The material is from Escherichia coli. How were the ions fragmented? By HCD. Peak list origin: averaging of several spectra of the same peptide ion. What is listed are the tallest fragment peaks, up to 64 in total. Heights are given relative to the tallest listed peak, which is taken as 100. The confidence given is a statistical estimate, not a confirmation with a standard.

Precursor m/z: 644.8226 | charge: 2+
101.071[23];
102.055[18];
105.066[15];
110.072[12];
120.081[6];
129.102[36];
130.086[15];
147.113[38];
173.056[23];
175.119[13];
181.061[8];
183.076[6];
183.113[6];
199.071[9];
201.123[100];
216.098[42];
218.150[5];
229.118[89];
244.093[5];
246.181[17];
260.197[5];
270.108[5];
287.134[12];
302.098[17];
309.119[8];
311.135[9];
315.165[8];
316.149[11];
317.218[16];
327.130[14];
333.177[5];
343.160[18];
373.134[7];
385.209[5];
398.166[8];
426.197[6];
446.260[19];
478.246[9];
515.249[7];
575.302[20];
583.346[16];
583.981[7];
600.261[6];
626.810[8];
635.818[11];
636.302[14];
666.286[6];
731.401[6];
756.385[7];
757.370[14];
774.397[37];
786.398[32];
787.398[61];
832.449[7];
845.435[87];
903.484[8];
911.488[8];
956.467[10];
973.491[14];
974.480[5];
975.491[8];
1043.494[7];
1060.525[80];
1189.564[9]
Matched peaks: 101.071 -> immonium Q | 102.055 -> immonium E | 129.102 -> y1-H2O | 130.086 -> y1-NH3 | 147.113 -> y1 | 201.123 -> a2 | 216.098 -> internal SQ | 229.118 -> b2 | 246.181 -> y2 | 287.134 -> internal SQA | 316.149 -> b3 | 317.218 -> y3 | 426.197 -> b4-H2O | 446.260 -> y4 | 478.246 -> y9-H2O^2+ | 515.249 -> b5 | 575.302 -> y5 | 635.818 -> prec-H2O^2+ | 636.302 -> prec-NH3^2+ | 756.385 -> y7-H2O | 757.370 -> y7-NH3 | 774.397 -> y7 | 845.435 -> y8 | 956.467 -> y9-NH3 | 973.491 -> y9 | 974.480 -> y9 isotope | 1060.525 -> y10 | 1189.564 -> y11
Proposed sequence: VESQAQAEEAVK (0.99)
Elemental formula: C53H89N15O22
Monoisotopic mass: 1287.6307 Da
Intensity explained: 66%
Bonds covered: 10 of 11
Residues whose order the peaks leave open: Q6-A7